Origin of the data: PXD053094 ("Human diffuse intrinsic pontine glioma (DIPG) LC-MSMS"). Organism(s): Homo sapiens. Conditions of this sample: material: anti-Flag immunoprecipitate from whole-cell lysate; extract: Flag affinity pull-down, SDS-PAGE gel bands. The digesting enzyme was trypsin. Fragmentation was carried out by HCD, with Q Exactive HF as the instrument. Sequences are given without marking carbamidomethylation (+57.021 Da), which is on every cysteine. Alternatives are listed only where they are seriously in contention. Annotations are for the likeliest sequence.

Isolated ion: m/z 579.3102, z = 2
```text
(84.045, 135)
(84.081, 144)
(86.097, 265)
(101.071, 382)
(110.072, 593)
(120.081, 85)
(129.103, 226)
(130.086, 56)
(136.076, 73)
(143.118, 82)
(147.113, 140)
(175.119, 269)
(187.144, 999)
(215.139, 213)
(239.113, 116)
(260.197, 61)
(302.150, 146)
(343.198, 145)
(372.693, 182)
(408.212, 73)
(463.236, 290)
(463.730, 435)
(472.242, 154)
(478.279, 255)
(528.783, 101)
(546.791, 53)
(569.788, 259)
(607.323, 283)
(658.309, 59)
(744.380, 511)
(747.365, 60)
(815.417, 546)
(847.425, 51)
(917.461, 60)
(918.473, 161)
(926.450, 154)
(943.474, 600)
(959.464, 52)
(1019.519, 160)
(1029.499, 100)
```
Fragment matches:
175.119,y1 +R
478.279,y4 +GFV
607.323,y5 +E
744.380,y6 +H
372.693,y6++
815.417,y7 +A
408.212,y7++
943.474,y8 +Q
472.242,y8++
528.783,y9++ +I
215.139,b2 +TI
343.198,b3 +Q
926.450,y8-NH3
463.236,y8-H2O++
463.730,y8-NH3++
187.144,a2
84.045,immonium E-H2O
86.097,immonium L/I
101.071,immonium Q
110.072,immonium H
120.081,immonium F
Assignment: TIQAHEGFVR
Reliability: very high, 99%
Next best: none in contention
Modified residues: none
Molecular formula: C51H80N16O15
Calculated mass: 1156.5989 Da
Intensity explained: 76%
Backbone bonds with an ion: 7 of 9
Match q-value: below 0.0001
Protein match: DDB1- and CUL4-associated factor 13 (DCAF13, Q9NV06)
Residues whose order the peaks leave open: G7-V9